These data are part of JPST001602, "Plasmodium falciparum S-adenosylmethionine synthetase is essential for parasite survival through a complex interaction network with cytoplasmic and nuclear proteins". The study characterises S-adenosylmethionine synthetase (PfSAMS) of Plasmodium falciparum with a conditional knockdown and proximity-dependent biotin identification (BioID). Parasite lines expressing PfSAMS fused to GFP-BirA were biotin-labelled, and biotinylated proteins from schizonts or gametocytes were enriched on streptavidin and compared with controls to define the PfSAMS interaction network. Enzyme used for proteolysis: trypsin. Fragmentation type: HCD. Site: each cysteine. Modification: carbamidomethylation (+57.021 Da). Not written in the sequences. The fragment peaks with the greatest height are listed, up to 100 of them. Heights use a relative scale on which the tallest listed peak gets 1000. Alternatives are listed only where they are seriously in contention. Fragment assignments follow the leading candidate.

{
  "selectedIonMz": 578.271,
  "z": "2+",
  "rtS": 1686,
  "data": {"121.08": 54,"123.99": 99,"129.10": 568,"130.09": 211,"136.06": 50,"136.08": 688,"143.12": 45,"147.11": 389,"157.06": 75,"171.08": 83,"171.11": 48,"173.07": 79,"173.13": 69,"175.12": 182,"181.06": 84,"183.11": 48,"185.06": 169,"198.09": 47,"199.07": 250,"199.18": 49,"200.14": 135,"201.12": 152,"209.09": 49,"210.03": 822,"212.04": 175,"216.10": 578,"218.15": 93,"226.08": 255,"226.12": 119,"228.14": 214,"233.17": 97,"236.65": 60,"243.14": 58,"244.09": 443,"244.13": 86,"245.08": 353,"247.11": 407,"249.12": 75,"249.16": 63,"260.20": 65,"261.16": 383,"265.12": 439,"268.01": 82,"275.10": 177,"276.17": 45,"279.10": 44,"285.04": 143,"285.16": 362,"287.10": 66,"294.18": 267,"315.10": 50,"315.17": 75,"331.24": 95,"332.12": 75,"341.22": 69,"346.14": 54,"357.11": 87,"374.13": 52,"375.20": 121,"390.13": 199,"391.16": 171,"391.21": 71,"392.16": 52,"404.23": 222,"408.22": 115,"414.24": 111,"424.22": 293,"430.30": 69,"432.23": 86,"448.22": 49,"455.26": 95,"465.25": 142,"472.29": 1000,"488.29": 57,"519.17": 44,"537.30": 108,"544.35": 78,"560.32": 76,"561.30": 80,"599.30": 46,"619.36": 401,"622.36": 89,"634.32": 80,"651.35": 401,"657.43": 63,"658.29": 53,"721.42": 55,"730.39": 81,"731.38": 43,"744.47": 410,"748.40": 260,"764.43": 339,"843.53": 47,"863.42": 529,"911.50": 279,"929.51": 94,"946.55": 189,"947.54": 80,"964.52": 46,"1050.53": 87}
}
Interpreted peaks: 136.08 is imm(Y), 175.12 is y1+, 228.14 is y4-NH3++, 236.65 is y4++, 265.12 is a2+, 275.10 is b2-H2O+, 390.13 is b3-H2O+, 455.26 is y4-NH3+, 472.29 is y4+, 519.17 is b4-H2O+, 619.36 is y5+, 730.39 is y6-H2O+, 731.38 is y6-NH3+, 748.40 is y6+, 863.42 is y7+
Suggested sequence: EYDEFPSLR
Chance of being right: 0.99
Modified residues: none | Elemental formula: C52H74N12O18 | Calculated mass: 1154.5244 Da | Stretches of unproven order: E1-Y2, P6-L8
Probable second peptide in the scan: NEFINLYNK, charge 2, m/z 577.80; its peaks: 147.11 is y1+, 244.09 is b2+, 261.16 is y2+, 391.16 is b3+, 424.22 is y3+, 537.30 is y4+, 651.35 is y5+, 764.43 is y6+, 911.50 is y7+